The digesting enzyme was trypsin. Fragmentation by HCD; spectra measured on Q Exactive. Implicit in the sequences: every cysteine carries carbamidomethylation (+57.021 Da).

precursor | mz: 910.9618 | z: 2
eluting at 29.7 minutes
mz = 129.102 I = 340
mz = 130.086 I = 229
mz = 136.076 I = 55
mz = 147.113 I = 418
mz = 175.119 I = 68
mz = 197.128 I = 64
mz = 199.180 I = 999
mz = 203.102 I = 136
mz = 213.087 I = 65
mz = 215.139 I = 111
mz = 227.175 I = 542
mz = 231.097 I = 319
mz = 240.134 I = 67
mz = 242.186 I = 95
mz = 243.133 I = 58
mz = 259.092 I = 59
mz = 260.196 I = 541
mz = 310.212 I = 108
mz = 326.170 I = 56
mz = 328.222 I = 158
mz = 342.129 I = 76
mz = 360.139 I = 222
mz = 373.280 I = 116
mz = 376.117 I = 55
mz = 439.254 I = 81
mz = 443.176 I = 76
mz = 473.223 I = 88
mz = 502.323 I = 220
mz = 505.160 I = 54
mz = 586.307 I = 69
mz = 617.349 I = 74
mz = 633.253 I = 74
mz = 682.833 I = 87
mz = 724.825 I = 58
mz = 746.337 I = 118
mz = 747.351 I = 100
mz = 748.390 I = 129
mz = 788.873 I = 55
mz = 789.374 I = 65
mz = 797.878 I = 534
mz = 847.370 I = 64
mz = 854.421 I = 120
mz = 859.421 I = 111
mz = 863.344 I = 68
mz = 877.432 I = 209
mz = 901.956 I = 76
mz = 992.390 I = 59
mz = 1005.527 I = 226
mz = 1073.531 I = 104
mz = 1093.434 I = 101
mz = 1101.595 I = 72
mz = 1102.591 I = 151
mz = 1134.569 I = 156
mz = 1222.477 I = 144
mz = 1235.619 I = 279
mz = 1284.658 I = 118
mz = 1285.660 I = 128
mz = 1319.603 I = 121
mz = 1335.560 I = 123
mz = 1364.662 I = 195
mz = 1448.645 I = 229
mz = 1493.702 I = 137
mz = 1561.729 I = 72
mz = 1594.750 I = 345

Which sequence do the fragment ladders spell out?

With a charge of 2+, the precursor at m/z 910.9618 amounts to 1819.909 Da as a neutral molecule.

y ions read from the C-terminal end; the starting point is water plus a proton (19.018):
y1 147.113: +128.095 = K
y2 260.196: +113.083 = L/I
y3 373.280: +113.084 = L/I
y4 502.323: +129.043 = E
y5 617.349: +115.026 = D
y6 748.390: +131.041 = M
y7 877.432: +129.042 = E
y8 1005.527: +128.095 = K
y9 1134.569: +129.042 = E
y10 1235.619: +101.050 = T
y11 1364.662: +129.043 = E
y12 1493.702: +129.040 = E
y13 1594.750: +101.048 = T
Whole peptide (MH+) minus the last y ion: 226.17 = a gap consistent with L/I + L/I

b series, reading in from the N-terminus, initial value a proton (1.007):
b2 227.175: +226.168 = a gap consistent with L/I + L/I
b3 328.222: +101.047 = T
b5 586.307: +258.085 = a gap consistent with E + E
b 1073.531: +487.224 = residues left unassigned
b 1319.603: +246.072 = a gap that fits D + M (order open)
b 1448.645: +129.042 = E
b 1561.729: +113.084 = L/I
How far from the last b ion to MH+ minus water? 241.18 = a gap that fits K + L/I (order open)

Together the steps give [gap 226.168]TEETEKEMDELLK, with each open stretch written as its mass. Any L could be I.

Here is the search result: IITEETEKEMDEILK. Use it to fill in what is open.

226.168: II, 226.168 by calculation
The peptide's calculated mass is 1819.912 Da.

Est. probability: 0.99
Annotation: {"147.113": "y1", "260.196": "y2", "373.280": "y3", "502.323": "y4", "617.349": "y5", "748.390": "y6", "877.432": "y7", "1005.527": "y8", "1134.569": "y9", "1235.619": "y10", "1364.662": "y11", "682.833": "y11++", "1493.702": "y12", "747.351": "y12++", "1594.750": "y13", "797.878": "y13++", "854.421": "y14++", "227.175": "b2", "328.222": "b3", "586.307": "b5", "1073.531": "b9", "1319.603": "b11", "1448.645": "b12", "724.825": "b12++", "1561.729": "b13", "129.102": "y1-H2O", "130.086": "y1-NH3", "242.186": "y2-H2O", "859.421": "y7-H2O", "788.873": "y13-H2O++", "310.212": "b3-H2O", "439.254": "b4-H2O", "199.180": "a2", "901.956": "p-H2O++", "197.128": "internal IT-H2O", "203.102": "internal TE-CO", "213.087": "internal TE-H2O", "215.139": "internal IT", "231.097": "internal TE", "243.133": "internal EI", "259.092": "internal EE", "342.129": "internal TEE-H2O", "360.139": "internal TEE", "376.117": "internal EMD", "473.223": "internal ITEE", "505.160": "internal EMDE", "789.374": "y13-H2O++ isotope"}